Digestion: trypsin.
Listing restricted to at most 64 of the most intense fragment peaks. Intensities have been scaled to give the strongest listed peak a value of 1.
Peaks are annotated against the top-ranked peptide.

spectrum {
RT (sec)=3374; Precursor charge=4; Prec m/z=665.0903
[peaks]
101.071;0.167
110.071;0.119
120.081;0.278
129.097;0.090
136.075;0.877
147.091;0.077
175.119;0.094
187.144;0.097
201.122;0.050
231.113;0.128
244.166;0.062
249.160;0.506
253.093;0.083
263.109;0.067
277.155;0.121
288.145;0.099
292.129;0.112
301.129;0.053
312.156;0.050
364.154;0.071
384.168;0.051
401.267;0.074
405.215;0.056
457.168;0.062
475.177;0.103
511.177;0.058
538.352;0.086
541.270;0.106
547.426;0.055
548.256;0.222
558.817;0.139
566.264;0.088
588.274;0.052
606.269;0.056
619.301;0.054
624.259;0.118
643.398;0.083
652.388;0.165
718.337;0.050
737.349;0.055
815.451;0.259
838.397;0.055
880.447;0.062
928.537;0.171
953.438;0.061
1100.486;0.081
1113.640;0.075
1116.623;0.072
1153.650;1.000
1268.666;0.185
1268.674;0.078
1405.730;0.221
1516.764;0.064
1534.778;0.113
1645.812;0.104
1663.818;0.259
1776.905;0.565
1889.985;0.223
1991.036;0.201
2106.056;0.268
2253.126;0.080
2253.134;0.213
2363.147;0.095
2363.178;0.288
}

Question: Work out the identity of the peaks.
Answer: 175.119 y1, 652.388 y5, 815.451 y6, 928.537 y7, 1153.650 y9, 1268.674 y10, 1405.730 y11, 1534.778 y12, 1663.818 y13, 1776.905 y14, 1889.985 y15, 1991.036 y16, 2106.056 y17, 2253.126 y18, 277.155 b2, 405.215 b3, 1516.764 y12-H2O, 1645.812 y13-H2O, 880.447 y14-NH3++, 2363.178 y19-H2O, 249.160 a2, 253.093 int HD, 292.129 int YQ, 511.177 int EEHD, 101.071 immonium Q, 110.071 immonium H, 120.081 immonium F, 136.075 immonium Y

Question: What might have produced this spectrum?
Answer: LYQFDTLLEEHDPQLYNHLLR
Estimated probability: 99%
Could also be: nothing close